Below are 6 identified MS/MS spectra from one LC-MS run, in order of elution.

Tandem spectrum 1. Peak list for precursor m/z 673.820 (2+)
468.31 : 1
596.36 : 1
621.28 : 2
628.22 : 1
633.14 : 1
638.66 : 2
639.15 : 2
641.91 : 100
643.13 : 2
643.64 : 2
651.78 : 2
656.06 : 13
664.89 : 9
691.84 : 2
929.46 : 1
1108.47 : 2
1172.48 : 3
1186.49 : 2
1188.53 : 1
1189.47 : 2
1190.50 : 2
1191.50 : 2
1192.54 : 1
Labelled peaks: [(1172.48, "b7"), (664.89, "parent-H2O²⁺")]
Peptide call: [+304.2071]-YQGM[+15.9949]EQDR
How sure: fairly confident
Bonds covered: 1 of 7
Protein match: 1-acyl-sn-glycerol-3-phosphate acyltransferase (KY5_2105c, A0A291Q6K9)
Precursor neutral mass: 1345.625 Da

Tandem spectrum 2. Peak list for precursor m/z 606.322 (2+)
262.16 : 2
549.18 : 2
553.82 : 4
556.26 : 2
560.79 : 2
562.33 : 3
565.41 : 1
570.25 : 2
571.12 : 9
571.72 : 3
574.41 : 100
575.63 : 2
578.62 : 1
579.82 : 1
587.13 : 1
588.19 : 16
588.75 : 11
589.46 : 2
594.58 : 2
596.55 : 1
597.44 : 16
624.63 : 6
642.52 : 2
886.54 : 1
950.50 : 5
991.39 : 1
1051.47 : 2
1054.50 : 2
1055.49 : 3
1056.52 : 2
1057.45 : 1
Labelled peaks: [(262.16, "y2"), (950.50, "b5"), (597.44, "parent-H2O²⁺")]
Peptide call: [+304.2071]-M[+15.9949]IQQESR
How sure: fairly confident
Bonds covered: 1 of 6
Protein match: Large ribosomal subunit protein uL14 (rplN, A0ABY3WDW2)
Precursor neutral mass: 1210.629 Da

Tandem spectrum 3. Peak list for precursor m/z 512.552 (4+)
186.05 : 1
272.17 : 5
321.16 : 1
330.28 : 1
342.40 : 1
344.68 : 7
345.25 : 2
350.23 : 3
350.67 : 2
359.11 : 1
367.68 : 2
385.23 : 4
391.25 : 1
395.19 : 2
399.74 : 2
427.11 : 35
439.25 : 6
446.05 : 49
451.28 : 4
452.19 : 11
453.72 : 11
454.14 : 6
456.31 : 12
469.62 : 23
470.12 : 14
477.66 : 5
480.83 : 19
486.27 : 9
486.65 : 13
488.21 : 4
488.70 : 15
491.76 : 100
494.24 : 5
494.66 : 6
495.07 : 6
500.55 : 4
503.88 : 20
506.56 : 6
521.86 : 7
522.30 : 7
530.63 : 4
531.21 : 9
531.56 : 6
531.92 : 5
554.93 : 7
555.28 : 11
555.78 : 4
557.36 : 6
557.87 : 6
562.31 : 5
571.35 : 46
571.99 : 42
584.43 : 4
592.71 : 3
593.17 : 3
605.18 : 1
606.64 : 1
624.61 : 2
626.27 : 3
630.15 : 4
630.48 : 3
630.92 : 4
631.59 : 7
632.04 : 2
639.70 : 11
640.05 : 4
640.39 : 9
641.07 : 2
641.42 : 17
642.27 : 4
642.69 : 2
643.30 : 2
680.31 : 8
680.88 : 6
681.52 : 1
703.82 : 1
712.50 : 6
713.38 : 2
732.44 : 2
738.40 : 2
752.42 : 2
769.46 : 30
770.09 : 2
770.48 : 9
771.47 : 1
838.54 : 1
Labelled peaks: [(272.17, "y2"), (456.31, "y4"), (584.43, "y5"), (641.42, "y6"), (712.50, "y7"), (769.46, "y8"), (453.72, "y9²⁺"), (571.35, "b9²⁺"), (639.70, "b10²⁺"), (427.11, "b10³⁺"), (446.05, "b11³⁺"), (488.70, "b13³⁺"), (555.28, "b15³⁺"), (642.27, "y6 13C"), (713.38, "y7 13C")]
Peptide call: [+304.2071]-VAGRPVASVHGAGQALPR
How sure: confident
Bonds covered: 8 of 17
Protein match: SgaA-like protein (KY5_5982c, A0A291QGR2)
Precursor neutral mass: 2046.179 Da

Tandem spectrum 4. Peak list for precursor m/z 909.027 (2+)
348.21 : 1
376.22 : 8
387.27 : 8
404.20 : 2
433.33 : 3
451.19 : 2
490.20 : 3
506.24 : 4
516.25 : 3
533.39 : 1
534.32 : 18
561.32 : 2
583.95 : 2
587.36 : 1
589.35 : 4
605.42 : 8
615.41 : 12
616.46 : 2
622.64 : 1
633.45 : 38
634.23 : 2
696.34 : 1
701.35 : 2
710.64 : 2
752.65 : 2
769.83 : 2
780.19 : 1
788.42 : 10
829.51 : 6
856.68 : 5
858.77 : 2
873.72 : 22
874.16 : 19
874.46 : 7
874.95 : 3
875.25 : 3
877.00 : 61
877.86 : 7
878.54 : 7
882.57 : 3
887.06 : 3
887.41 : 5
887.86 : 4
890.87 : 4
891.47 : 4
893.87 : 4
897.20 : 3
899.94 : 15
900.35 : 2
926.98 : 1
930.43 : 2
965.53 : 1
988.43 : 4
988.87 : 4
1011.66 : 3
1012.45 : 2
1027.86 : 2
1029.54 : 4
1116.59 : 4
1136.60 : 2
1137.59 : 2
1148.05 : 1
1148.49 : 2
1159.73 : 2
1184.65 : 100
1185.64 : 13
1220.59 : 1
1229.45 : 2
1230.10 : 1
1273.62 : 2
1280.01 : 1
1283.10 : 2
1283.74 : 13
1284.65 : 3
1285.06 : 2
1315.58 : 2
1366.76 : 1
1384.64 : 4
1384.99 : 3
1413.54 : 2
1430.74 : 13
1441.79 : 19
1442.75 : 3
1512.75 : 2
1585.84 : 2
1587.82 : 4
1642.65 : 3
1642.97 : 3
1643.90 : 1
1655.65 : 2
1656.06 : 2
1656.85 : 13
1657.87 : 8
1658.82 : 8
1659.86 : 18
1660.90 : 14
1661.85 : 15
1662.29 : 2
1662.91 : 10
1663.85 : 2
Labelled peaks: [(387.27, "y3"), (701.35, "y7"), (788.42, "y8"), (887.41, "y9"), (1184.65, "y12"), (1283.74, "y13"), (1441.79, "y15"), (376.22, "b1"), (433.33, "b2"), (534.32, "b3"), (633.45, "b4"), (829.51, "b6"), (930.43, "b7"), (1029.54, "b8"), (1116.59, "b9"), (1430.74, "b13"), (1642.97, "b15"), (516.25, "b3-H2O"), (615.41, "b4-H2O"), (1011.66, "b8-H2O"), (506.24, "a3"), (605.42, "a4"), (899.94, "parent-H2O²⁺"), (616.46, "b4-H2O 13C"), (1185.64, "y12 13C"), (1284.65, "y13 13C"), (1442.75, "y15 13C"), (1643.90, "b15 13C")]
Peptide call: [+304.2071]-AGTVPVTVSGAADVLR
How sure: confident
Bonds covered: 10 of 15
Protein match: Phenazine biosynthesis protein PhzF like (KY5_2291, A0A291Q6G4)
Precursor neutral mass: 1816.039 Da

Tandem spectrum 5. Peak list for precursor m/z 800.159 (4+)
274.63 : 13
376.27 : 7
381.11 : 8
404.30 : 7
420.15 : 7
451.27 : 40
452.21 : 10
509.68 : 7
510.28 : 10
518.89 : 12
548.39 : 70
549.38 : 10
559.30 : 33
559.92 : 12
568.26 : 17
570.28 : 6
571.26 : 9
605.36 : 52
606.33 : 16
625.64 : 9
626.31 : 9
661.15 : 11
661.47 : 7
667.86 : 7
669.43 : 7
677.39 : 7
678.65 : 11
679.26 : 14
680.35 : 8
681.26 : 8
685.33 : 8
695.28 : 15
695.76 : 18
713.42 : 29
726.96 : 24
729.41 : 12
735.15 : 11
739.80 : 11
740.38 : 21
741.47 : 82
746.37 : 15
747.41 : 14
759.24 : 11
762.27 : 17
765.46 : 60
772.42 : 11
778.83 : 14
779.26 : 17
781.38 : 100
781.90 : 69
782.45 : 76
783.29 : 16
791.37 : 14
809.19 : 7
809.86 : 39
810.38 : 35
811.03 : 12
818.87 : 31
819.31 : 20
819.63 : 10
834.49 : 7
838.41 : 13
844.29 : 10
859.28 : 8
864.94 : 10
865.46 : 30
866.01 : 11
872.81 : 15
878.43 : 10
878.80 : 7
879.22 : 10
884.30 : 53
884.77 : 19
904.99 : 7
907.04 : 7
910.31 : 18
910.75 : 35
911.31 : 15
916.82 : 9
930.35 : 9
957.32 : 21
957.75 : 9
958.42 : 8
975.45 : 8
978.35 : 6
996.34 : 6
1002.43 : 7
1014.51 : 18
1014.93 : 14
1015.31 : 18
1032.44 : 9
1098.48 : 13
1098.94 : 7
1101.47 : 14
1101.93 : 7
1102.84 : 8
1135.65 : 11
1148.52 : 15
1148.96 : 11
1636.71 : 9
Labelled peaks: [(451.27, "y1"), (548.39, "y2"), (274.63, "y2²⁺"), (605.36, "y3"), (781.38, "y12²⁺"), (838.41, "y13²⁺"), (1032.44, "y17²⁺"), (376.27, "b1"), (1135.65, "b8"), (661.47, "b10²⁺"), (762.27, "b12²⁺"), (1636.71, "b13"), (818.87, "b13²⁺"), (1098.48, "b18²⁺"), (809.86, "b13-H2O²⁺"), (452.21, "y1 13C"), (549.38, "y2 13C"), (606.33, "y3 13C")]
Peptide call: [+304.2071]-APADFETVDADSIPANM[+15.9949]EGLDIGPK[+304.2071]
How sure: fairly confident
Bonds covered: 9 of 24
Protein match: Phosphoglycerate kinase (pgk, A0A291Q5S5)
Precursor neutral mass: 3196.607 Da

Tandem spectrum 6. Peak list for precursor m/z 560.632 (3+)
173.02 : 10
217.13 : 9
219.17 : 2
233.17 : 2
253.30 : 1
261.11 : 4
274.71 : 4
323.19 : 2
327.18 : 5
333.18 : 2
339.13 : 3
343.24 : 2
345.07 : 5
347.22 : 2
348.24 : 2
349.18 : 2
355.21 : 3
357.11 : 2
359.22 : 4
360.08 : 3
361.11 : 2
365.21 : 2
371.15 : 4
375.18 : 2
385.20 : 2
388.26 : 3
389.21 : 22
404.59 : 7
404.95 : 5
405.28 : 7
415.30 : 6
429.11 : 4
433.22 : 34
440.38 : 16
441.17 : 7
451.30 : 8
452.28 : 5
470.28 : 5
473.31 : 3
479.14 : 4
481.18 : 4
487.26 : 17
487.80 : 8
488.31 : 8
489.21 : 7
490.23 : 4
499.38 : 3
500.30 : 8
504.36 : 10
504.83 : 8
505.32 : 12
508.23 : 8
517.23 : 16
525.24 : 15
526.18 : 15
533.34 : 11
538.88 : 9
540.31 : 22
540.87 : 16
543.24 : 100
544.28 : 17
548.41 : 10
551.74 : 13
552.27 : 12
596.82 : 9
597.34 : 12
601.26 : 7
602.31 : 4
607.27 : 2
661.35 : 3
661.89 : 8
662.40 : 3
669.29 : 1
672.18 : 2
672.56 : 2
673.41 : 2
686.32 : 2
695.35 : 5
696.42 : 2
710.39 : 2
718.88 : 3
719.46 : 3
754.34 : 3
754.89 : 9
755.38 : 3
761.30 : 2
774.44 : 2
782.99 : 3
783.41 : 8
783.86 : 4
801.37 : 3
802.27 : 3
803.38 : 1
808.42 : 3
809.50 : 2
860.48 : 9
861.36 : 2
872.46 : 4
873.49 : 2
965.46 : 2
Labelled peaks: [(173.02, "y2"), (359.22, "y4"), (601.26, "y6"), (672.18, "y7"), (801.37, "y8"), (872.46, "y9"), (695.35, "b4"), (808.42, "b5"), (504.83, "b7²⁺"), (540.31, "b8²⁺"), (597.34, "b9²⁺"), (754.89, "b12²⁺"), (783.41, "b13²⁺ or y8-H2O"), (696.42, "b4 13C"), (873.49, "y9 13C")]
Peptide call: [+304.2071]-FATALAEALEDAGP
How sure: fairly confident
Bonds covered: 8 of 13
Protein match: Ferrichrome ABC transporter (KY5_7835, A0A291QN08)
Precursor neutral mass: 1678.874 Da

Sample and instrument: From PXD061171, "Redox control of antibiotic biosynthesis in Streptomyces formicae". The biological source of the sample is Streptomyces formicae. Recorded for this sample: material: whole-cell biomass; medium: SFM agar; time: 5 days growth. Protease used: trypsin. Note that the data were acquired on Orbitrap Eclipse with CID fragmentation. Fragment masses are of low resolution, good to about 0.5 m/z.